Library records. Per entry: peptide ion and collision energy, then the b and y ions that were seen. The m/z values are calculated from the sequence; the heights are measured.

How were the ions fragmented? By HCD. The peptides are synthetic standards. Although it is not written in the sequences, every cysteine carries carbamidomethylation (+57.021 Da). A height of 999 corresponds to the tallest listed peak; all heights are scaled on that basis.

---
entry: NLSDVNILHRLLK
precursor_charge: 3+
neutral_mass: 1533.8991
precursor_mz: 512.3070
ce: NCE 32
mzs: [147.113, 228.134, 260.197, 390.266, 446.808, 503.830, 529.262, 529.382, 553.364, 610.877, 654.393, 666.441, 710.935, 779.525, 1006.652]
intensities: [214, 150, 77, 54, 68, 139, 68, 100, 199, 187, 999, 246, 62, 238, 90]
annotation: ["y_1", "b_2", "y_2", "y_6^2+", "y_7^2+", "y_8^2+", "b_5", "y_4", "y_9^2+", "y_10^2+", "y_11^2+", "y_5", "y_12^2+", "y_6", "y_8"]

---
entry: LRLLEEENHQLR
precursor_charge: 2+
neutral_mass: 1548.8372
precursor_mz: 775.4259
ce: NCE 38
mzs: [175.119, 270.192, 288.203, 383.277, 416.262, 496.361, 527.749, 553.320, 567.799, 584.291, 625.403, 631.828, 640.833, 667.363, 688.370, 718.884, 796.406, 883.488, 925.449, 997.531, 1054.491, 1134.590, 1167.575, 1262.649, 1280.659, 1375.733, 1436.760]
intensities: [999, 407, 194, 77, 152, 98, 42, 241, 374, 70, 278, 379, 65, 433, 134, 192, 377, 353, 471, 667, 515, 282, 443, 140, 615, 62, 37]
annotation: ["y_1", "b_2", "y_2", "b_3", "y_3", "b_4", "y_8^2+", "y_4", "b_9^2+", "y_9^2+", "b_5", "b_10^2+", "y_10^2+", "y_5", "b_11^2+", "y_11^2+", "y_6", "b_7", "y_7", "b_8", "y_8", "b_9", "y_9", "b_10", "y_10", "b_11", "y_11"]

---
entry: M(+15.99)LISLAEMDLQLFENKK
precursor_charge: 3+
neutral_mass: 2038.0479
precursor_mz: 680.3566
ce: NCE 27
mzs: [147.113, 261.127, 374.211, 389.251, 510.298, 518.293, 567.811, 574.327, 633.332, 665.362, 697.853, 733.371, 774.407, 789.913, 833.429, 889.971, 906.504, 946.514, 1019.588, 1134.615]
intensities: [133, 345, 414, 61, 69, 65, 53, 74, 67, 165, 91, 330, 60, 208, 999, 907, 105, 134, 67, 134]
annotation: ["y_1", "b_2", "b_3", "y_3", "y_8^2+", "y_4", "y_9^2+", "b_5", "y_10^2+", "y_5", "y_11^2+", "y_12^2+", "b_7", "y_13^2+", "y_14^2+", "y_15^2+", "y_7", "y_16^2+", "y_8", "y_9"]

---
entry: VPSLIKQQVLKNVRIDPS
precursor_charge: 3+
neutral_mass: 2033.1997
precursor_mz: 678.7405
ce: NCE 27
mzs: [106.050, 197.128, 203.103, 284.160, 397.245, 464.764, 497.308, 510.329, 521.306, 587.315, 617.898, 686.383, 698.899, 762.946, 800.426, 819.489, 876.031, 894.541, 916.559, 919.547, 928.521, 968.073, 1041.605]
intensities: [68, 139, 999, 45, 63, 41, 52, 56, 41, 91, 71, 84, 111, 198, 188, 321, 167, 41, 415, 697, 139, 291, 104]
annotation: ["y_1", "b_2", "y_2", "b_3", "b_4", "y_8^2+", "b_9^2+", "b_5", "y_9^2+", "y_5", "b_11^2+", "y_6", "y_12^2+", "y_13^2+", "y_7", "y_14^2+", "y_15^2+", "b_8", "b_16^2+", "y_16^2+", "y_8", "y_17^2+", "y_9"]

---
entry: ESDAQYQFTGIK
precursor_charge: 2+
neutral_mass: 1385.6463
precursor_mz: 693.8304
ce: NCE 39
mzs: [147.113, 217.082, 260.197, 317.218, 332.109, 418.266, 531.205, 565.334, 693.393, 856.456, 984.515, 1055.552, 1170.579]
intensities: [763, 94, 236, 728, 243, 999, 36, 843, 392, 716, 154, 105, 54]
annotation: ["y_1", "b_2", "y_2", "y_3", "b_3", "y_4", "b_5", "y_5", "y_6", "y_7", "y_8", "y_9", "y_10"]

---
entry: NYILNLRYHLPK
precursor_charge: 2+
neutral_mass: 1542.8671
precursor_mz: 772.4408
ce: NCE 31
mzs: [147.113, 244.166, 278.114, 357.250, 391.198, 594.320, 633.888, 650.862, 657.372, 813.473, 887.510, 926.557, 1040.600, 1050.573, 1153.684, 1187.632, 1266.768, 1300.716]
intensities: [111, 999, 198, 106, 133, 251, 45, 127, 27, 28, 52, 32, 114, 62, 148, 177, 69, 553]
annotation: ["y_1", "y_2", "b_2", "y_3", "b_3", "b_9^2+", "y_10^2+", "b_10^2+", "y_5", "y_6", "b_7", "y_7", "y_8", "b_8", "y_9", "b_9", "y_10", "b_10"]

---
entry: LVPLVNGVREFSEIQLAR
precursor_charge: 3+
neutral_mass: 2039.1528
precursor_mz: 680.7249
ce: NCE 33
mzs: [175.119, 213.160, 310.213, 487.299, 600.383, 624.838, 674.373, 702.883, 729.425, 759.905, 809.439, 816.457, 865.981, 914.507, 963.526, 1092.568]
intensities: [89, 80, 50, 40, 40, 8, 28, 97, 23, 350, 883, 33, 365, 999, 22, 21]
annotation: ["y_1", "b_2", "b_3", "y_4", "y_5", "y_10^2+", "y_11^2+", "y_12^2+", "y_6", "y_13^2+", "y_14^2+", "y_7", "y_15^2+", "y_16^2+", "y_8", "y_9"]

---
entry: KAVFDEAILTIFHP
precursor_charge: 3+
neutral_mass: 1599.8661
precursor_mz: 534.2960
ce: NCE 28
mzs: [116.071, 253.130, 364.211, 400.198, 513.282, 561.303, 614.330, 690.346, 727.414, 761.383, 840.498, 874.467, 987.551]
intensities: [270, 162, 68, 199, 210, 90, 784, 329, 510, 999, 137, 627, 92]
annotation: ["y_1", "y_2", "y_6^2+", "y_3", "y_4", "b_5", "y_5", "b_6", "y_6", "b_7", "y_7", "b_8", "b_9"]

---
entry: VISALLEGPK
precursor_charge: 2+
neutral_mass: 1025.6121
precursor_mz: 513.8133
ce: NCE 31
mzs: [213.160, 244.166, 272.160, 300.192, 301.187, 328.703, 371.229, 430.230, 464.279, 543.314, 656.398, 727.435, 814.467, 927.551]
intensities: [161, 20, 19, 20, 98, 3, 7, 44, 3, 66, 72, 78, 999, 67]
annotation: ["b_2", "y_2", "y_5^2+", "b_3", "y_3", "y_6^2+", "b_4", "y_4", "y_9^2+", "y_5", "y_6", "y_7", "y_8", "y_9"]

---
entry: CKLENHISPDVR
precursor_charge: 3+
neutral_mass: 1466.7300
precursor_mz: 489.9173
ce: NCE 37
mzs: [175.119, 243.637, 274.187, 287.153, 289.133, 389.214, 391.684, 402.217, 412.225, 448.226, 469.246, 486.267, 491.742, 531.260, 533.767, 573.299, 590.309, 597.782, 645.302, 654.357, 686.383, 782.361, 823.442, 895.445, 937.485, 1066.528]
intensities: [132, 21, 999, 4, 46, 29, 79, 43, 22, 15, 36, 92, 14, 19, 5, 375, 23, 5, 45, 6, 136, 73, 14, 3, 13, 3]
annotation: ["y_1", "y_4^2+", "y_2", "y_5^2+", "b_2", "y_3", "b_6^2+", "b_3", "y_7^2+", "b_7^2+", "y_8^2+", "y_4", "b_8^2+", "b_4", "y_9^2+", "y_5", "y_10^2+", "b_10^2+", "b_5", "y_11^2+", "y_6", "b_6", "y_7", "b_7", "y_8", "y_9"]